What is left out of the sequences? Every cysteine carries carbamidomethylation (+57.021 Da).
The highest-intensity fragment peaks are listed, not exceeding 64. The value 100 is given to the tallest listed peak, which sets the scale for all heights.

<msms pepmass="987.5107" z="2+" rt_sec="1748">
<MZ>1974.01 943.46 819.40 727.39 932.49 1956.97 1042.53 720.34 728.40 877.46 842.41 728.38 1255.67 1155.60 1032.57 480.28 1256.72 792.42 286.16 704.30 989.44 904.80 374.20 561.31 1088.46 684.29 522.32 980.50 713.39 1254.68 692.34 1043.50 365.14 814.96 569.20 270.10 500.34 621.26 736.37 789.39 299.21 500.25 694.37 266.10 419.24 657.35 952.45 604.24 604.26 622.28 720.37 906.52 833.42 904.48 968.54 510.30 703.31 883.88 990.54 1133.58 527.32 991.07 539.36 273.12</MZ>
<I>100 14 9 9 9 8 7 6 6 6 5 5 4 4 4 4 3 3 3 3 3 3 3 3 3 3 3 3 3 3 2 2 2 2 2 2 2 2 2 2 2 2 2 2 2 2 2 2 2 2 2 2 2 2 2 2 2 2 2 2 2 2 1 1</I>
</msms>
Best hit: GYQGSQVVIVTN[+0.9840]ATHGVSR [85%]
Molecular formula: C84H136N26O29 | Calculated mass: 1972.9967 Da | Precursor mass error: +5.2 ppm | Bond coverage: 8 of 18 | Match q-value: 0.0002 | Source protein: Proline iminopeptidase (CCNA_00357, A0A0H3C4C7) | Position in protein: 420-438 | Taxon: Caulobacter vibrioides | Residues the ladder does not order: G1-Y2, Q3-Q6, A13-R19
Ion assignments: y7 at 727.39; y8 at 842.41; y9 at 943.46; y10 at 1042.53; y11 at 1155.60; y12 at 1254.68; y17 2+ at 877.46; b6 at 621.26; b7 at 720.34; b8 at 819.40; b9 at 932.49; b6-NH3 at 604.24; b7-NH3 at 703.31; a7 at 692.34; precursor at 1974.01

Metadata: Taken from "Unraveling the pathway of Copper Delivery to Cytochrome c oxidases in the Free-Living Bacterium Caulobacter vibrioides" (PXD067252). Organism(s): Caulobacter vibrioides NA1000. Recorded for this sample: strain: NA1000; material: whole cells. The proteins were cleaved with trypsin. The mass spectrometer was timsTOF Pro.